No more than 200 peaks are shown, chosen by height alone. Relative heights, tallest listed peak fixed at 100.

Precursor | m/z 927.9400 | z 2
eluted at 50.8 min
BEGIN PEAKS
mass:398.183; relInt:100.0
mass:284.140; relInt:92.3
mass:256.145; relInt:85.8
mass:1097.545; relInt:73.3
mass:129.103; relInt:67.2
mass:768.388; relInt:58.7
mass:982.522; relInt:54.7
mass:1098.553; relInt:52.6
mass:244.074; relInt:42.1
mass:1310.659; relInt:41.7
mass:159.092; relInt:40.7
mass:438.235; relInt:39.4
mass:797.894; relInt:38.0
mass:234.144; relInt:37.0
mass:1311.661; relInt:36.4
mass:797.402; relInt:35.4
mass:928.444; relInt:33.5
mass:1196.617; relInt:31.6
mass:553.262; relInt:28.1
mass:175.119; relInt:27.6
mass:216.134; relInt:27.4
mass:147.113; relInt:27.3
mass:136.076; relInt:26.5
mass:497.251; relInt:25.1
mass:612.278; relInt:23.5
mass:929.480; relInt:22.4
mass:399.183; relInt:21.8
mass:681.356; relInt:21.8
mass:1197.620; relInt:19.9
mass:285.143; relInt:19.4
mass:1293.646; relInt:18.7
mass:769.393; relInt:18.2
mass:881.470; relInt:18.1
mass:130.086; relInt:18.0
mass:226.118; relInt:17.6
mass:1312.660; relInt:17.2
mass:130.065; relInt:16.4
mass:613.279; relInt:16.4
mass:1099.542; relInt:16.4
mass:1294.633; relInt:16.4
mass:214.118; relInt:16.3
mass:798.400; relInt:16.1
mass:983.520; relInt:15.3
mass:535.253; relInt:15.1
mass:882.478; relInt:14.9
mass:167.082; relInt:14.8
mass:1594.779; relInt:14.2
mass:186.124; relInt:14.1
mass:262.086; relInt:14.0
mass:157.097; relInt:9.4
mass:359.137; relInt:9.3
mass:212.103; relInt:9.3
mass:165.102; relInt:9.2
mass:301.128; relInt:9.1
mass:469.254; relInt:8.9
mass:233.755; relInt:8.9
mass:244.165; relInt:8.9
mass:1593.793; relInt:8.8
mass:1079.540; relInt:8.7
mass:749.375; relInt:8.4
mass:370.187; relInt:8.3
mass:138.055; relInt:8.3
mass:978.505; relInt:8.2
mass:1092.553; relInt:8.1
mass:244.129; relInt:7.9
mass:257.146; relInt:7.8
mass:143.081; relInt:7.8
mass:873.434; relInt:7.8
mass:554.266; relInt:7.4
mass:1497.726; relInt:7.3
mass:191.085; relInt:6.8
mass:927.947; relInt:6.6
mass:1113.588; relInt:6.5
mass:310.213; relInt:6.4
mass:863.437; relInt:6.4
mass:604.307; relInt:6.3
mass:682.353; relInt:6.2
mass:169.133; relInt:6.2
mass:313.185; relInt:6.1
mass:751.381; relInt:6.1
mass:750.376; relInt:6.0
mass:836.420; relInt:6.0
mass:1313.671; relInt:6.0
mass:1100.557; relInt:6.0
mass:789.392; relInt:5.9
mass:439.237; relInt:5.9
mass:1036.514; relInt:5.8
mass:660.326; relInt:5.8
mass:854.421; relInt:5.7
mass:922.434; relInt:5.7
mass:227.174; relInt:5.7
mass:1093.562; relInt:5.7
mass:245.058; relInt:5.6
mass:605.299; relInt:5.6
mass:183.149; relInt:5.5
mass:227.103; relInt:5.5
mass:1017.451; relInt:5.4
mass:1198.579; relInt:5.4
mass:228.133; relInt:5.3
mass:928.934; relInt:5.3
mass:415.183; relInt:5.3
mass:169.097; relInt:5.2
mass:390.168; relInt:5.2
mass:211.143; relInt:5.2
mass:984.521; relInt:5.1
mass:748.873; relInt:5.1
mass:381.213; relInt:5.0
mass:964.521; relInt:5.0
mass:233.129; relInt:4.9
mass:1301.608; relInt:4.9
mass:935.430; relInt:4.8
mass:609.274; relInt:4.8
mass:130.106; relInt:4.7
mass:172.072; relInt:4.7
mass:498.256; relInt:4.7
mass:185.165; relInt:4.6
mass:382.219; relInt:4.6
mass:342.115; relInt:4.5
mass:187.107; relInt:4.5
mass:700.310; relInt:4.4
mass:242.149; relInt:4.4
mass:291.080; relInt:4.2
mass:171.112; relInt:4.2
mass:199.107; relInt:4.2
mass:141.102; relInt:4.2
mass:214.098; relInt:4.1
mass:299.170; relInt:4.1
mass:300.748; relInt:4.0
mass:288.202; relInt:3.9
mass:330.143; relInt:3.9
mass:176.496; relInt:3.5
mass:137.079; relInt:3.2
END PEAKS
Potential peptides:
* (+43.01)-SMPWNVDTLSKDGFSK (prob. 99%)
Elemental formula: C81H123N21O27S | Monoisotopic mass: 1853.8618 Da | Share of listed intensity explained: 68% | Protein match: Hsp90 co-chaperone Cdc37 (CDC37, Q16543) | Position in protein: 111-126 | Observed mass: 1853.865 Da | Residues whose order the peaks leave open: S1-M2
Peak labels: 147.11 y1 +K, 234.14 y2 +S, 381.21 y3 +F, 438.24 y4 +G, 553.26 y5 +D, 681.36 y6 +K, 768.39 y7 +S, 881.47 y8 +L, 982.52 y9 +T, 1097.55 y10 +D, 1196.62 y11 +V, 1310.66 y12 +N, 748.87 y13²⁺ +W, 1593.79 y14 +P, 797.40 y14²⁺, 262.09 b2 +(+43.01)-SM, 359.14 b3 +P, 129.10 y1-H2O, 130.09 y1-NH3, 216.13 y2-H2O, 535.25 y5-H2O, 1079.54 y10-H2O, 244.07 b2-H2O, 186.12 internal NV-CO, 214.12 internal NV, 244.13 internal KD, 256.15 internal PW-CO, 284.14 internal PW, 301.13 internal WN, 398.18 internal PWN, 415.18 internal MPW, 497.25 internal PWNV, 612.28 internal PWNVD, 159.09 Imm-W, 130.11 y1-H2O 13C, 257.15 internal PW-CO 13C, 285.14 internal PW 13C, 399.18 internal PWN 13C, 439.24 y4 13C, 498.26 internal PWNV 13C, 554.27 y5 13C, 613.28 internal PWNVD 13C, 682.35 y6 13C, 749.38 y13²⁺ 13C, 769.39 y7 13C, 882.48 y8 13C, 983.52 y9 13C, 984.52 y9 13C2, 1098.55 y10 13C, 1197.62 y11 13C, 1311.66 y12 13C, 1312.66 y12 13C2, 1313.67 y12 13C3

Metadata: The sample is from Homo sapiens. Conditions of this sample: material: lung tissue; clinical group: lung squamous cell carcinoma tumor; method: label-free LC-MS/MS, Q Exactive, basic reversed-phase fractionation; fraction: bRPLC fraction 02. Digest: trypsin. Fragmentation by HCD.